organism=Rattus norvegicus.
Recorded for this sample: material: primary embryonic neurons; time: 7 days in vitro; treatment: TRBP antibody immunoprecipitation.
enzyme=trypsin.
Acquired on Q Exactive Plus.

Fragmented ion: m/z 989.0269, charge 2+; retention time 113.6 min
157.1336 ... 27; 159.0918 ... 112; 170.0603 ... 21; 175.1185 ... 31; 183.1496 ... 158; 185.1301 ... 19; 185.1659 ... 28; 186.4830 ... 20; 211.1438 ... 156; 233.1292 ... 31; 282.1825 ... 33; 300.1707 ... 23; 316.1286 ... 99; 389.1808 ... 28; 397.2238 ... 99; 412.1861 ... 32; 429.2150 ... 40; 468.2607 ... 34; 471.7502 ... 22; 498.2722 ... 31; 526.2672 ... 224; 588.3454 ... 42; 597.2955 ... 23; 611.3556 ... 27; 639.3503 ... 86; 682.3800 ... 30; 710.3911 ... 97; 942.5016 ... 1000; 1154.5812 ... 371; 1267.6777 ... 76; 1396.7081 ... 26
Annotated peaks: y(1)+ (175.1185), y(5)+ (588.3454), y(8)+ (942.5016), y(8)++ (471.7502), y(10)+ (1154.5812), y(11)+ (1267.6777), y(12)+ (1396.7081), b(2)+ (185.1301), b(3)+ (282.1825), b(6)+ (710.3911), a(2)+ (157.1336), int. IP-CO (183.1496), int. IP (211.1438), int. LW (300.1707), int. WE (316.1286), int. PLW (397.2238), int. LWE (429.2150), int. PLWE (526.2672), int. PLWEL (639.3503), imm(W) (159.0918)
Rank 1: AIPLWELPDPQETQLAR
Match confidence: firm
Modified residues: none
Elemental formula: C90H141N23O27
Monoisotopic mass: 1976.0367 Da
Error: +1.3 ppm
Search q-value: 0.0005
Species: Rattus norvegicus
Observed mass: 1976.039 Da
Order taken from the database: A1-I2, L4-W5, P8-D9, P10-E12, T13-A16